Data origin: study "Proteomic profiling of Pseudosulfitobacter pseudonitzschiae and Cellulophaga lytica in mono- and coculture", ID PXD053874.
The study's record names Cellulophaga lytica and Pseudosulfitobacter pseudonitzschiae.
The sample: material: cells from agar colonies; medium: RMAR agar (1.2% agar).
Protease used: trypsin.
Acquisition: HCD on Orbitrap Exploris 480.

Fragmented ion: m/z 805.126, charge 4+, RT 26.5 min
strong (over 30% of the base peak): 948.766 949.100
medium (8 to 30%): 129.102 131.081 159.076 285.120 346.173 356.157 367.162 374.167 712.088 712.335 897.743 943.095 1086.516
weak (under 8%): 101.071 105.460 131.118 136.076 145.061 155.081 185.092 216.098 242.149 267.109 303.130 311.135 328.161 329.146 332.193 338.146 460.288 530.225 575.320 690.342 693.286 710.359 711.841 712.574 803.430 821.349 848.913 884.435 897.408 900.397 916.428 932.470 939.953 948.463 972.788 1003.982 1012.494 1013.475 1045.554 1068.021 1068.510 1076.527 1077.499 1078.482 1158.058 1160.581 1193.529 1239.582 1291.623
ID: SASGAPGPDYYQQQANYKMDIELDDKNAK - high, 98%
Modified residues: none | Formula: C138H209N37O50S | Theoretical neutral mass: 3216.4670 Da | Intensity explained: 45% | Protein: Putative aminopeptidase (Celly_0601, F0RAP3) | Residues whose order the peaks leave open: S1-A2, S3-G4, G7-D9, N16-Y17, N27-K29
Peak assignments: 101.071 Imm-Q | 129.102 y1-H2O | 131.081 a2 | 136.076 Imm-Y | 145.061 internal SG | 155.081 internal PG | 159.076 b2 | 216.098 internal ASG | 285.120 b4-H2O | 303.130 b4 | 328.161 internal QQA | 332.193 y3 | 346.173 a5 | 356.157 b5-H2O | 367.162 internal PGPD | 374.167 b5 | 460.288 y4 | 530.225 internal PGPDY | 575.320 y5 | 690.342 y6 | 693.286 internal PGPDYY | 710.359 y12++ | 803.430 y7 | 848.913 y14++ | 884.435 y15++ | 916.428 y23+++ | 932.470 y8 | 939.953 y16-NH3++ | 948.463 y16++ | 1003.982 y17-NH3++ | 1012.494 y17++ | 1045.554 y9 | 1076.527 y18++ | 1158.058 y19++ | 1160.581 y10 | 1239.582 y20++ | 1291.623 y11